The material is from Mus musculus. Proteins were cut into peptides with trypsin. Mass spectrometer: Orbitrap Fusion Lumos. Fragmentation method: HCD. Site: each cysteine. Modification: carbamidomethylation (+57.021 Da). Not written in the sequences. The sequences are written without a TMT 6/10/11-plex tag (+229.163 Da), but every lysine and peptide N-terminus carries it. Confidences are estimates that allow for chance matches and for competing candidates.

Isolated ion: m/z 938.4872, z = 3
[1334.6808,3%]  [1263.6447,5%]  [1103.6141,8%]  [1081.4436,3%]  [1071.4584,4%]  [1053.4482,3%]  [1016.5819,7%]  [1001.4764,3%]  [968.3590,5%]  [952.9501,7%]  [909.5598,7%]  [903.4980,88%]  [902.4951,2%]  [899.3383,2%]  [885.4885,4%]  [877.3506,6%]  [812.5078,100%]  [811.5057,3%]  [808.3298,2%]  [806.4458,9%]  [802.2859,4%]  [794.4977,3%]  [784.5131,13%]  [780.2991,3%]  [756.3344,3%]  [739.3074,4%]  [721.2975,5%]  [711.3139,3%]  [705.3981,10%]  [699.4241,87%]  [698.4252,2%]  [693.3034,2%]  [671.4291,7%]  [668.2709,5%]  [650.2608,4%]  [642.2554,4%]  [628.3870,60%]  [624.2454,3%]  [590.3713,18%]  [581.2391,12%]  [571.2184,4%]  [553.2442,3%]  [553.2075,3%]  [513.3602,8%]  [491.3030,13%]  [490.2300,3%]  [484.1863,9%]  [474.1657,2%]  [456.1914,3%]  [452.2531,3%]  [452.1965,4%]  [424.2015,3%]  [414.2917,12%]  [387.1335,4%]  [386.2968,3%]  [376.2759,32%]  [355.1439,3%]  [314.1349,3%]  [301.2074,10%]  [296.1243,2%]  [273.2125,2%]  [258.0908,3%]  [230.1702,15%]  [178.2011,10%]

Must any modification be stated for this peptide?
Modifications to report: none.

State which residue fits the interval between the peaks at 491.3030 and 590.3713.
The gap amounts to 99.0683; the matching residue is valine (V) at residue mass 99.0684.

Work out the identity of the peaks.
812.51 = b6, 903.50 = y6, 699.42 = b5, 628.39 = b4, 376.28 = y1, 590.37 = y3, 230.17 = whole tag, 491.30 = y2, 784.51 = a6, 414.29 = b2, 581.24 = internal PPPCE, 705.40 = y4, 301.21 = b1, 484.19 = internal PPCE, 806.45 = y5, 1103.61 = y8, 513.36 = b3, 952.95 = y15 2+, 909.56 = b7, 1016.58 = y7, 671.43 = a5, 668.27 = internal PPPCES, 1263.64 = y9, 885.49 = y6-H2O, 571.22 = internal PPCES, 387.13 = internal PCE, 452.20 = internal PPPC, 642.26 = internal PPCESA, 258.09 = internal PC, 314.13 = internal PTD, 355.14 = internal PPC, 794.50 = b6-H2O, 1001.48 = y16 2+, 386.30 = a2, 452.25 = y6 2+, 1334.68 = y10, 296.12 = internal PTD-H2O, 474.17 = internal PCES, 273.21 = a1

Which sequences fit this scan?
AIVDALPPPCESACSLPTDVDK (very strong)

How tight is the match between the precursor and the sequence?
The calculated m/z comes out at 938.4870, for an error of +0.2 ppm.

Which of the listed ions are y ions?
y1, y2, y3, y4, y5, y6, y7, y8, y9, y10, y15 and y16.

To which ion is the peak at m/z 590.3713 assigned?
m/z 590.3713 corresponds to y3, i.e. the last 3 residues (VDK), charge 1+.

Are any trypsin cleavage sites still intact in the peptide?
Zero.